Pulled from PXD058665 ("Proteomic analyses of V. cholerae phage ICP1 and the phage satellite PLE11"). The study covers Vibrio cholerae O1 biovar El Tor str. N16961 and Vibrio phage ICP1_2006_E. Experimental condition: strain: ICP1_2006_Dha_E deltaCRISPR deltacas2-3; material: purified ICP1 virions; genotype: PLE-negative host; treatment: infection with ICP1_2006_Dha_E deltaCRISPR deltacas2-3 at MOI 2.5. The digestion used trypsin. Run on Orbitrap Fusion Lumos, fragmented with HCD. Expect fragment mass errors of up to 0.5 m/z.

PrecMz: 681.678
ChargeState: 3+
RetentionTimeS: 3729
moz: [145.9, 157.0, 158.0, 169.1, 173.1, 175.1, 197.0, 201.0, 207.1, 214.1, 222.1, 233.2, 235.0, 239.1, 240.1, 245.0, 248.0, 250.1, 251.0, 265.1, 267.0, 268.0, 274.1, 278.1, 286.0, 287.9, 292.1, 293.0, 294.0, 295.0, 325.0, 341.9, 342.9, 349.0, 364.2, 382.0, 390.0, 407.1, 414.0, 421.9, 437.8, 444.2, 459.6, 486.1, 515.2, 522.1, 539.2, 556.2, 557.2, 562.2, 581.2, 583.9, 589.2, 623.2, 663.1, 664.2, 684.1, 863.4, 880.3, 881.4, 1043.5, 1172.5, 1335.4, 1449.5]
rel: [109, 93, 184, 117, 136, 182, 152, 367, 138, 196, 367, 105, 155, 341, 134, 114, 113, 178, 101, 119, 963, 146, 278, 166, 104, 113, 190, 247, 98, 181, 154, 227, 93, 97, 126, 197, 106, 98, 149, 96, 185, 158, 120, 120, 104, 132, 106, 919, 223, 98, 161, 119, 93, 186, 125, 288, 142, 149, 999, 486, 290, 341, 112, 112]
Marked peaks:
157.0 y1-H2O+
175.1 y1+
267.0 a2+
286.0 y2-NH3+
295.0 b2+
522.1 y9++
539.2 y5-NH3+
556.2 y5+
557.2 y5+ M+1
863.4 y8-NH3+
880.3 y8+
881.4 y8+ M+1
1043.5 y9+
1172.5 y10+
1335.4 y11+
1449.5 y12+
Candidate peptides:
- MYAEVNYEYPVKPGVQR (0.99)
PTMs: none; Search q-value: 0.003; Protein: Iron(III) ABC transporter, periplasmic iron-compound-binding protein (VC_0608, Q9KUB5); Protein positions: 298-314; Measured neutral mass: 2042.012 Da; Order not fixed by the main ion series: M1-Y2, A3-V5, P10-K12, P13-Q16